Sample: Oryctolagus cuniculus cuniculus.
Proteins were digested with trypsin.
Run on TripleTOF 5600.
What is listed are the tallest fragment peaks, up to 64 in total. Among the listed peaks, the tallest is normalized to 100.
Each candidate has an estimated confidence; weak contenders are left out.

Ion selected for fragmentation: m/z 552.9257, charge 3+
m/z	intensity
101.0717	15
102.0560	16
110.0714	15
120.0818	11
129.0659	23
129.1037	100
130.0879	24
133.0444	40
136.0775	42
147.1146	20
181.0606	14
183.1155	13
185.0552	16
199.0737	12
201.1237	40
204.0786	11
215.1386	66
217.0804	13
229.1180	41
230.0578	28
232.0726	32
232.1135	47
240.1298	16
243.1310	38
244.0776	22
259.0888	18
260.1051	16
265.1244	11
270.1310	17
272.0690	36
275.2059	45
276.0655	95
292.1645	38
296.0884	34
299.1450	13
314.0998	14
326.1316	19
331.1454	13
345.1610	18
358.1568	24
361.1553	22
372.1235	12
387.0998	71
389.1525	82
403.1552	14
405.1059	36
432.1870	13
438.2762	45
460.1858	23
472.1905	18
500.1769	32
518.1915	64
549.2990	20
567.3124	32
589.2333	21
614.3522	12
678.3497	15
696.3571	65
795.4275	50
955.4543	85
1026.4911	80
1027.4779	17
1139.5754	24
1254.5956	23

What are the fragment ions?
147.1146 -> y1 | 275.2059 -> y2 | 438.2762 -> y3 | 567.3124 -> y4 | 696.3571 -> y5 | 795.4275 -> y6 | 955.4543 -> y7 | 1026.4911 -> y8 | 1139.5754 -> y9 | 1254.5956 -> y10 | 243.1310 -> b2 | 518.1915 -> b4 | 129.1037 -> y1-18 | 130.0879 -> y1-17 | 549.2990 -> y4-18 | 678.3497 -> y5-18 | 500.1769 -> b4-18 | 215.1386 -> a2 | 331.1454 -> int(AC(cam)V) | 345.1610 -> int(LAC(cam)) | 387.0998 -> int(EC(cam)D-18) | 405.1059 -> int(EC(cam)D) | 460.1858 -> int(C(cam)DLA) | 102.0560 -> immonium E | 133.0444 -> immonium C(cam) | 136.0775 -> immonium Y

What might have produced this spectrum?
IEC(cam)DLAC(cam)VEEYKK (confident)

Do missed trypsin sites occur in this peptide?
The peptide has 1, after K12.

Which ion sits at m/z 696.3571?
m/z 696.3571 is labelled y5, which refers to the last 5 residues (EEYKK), charge 1+.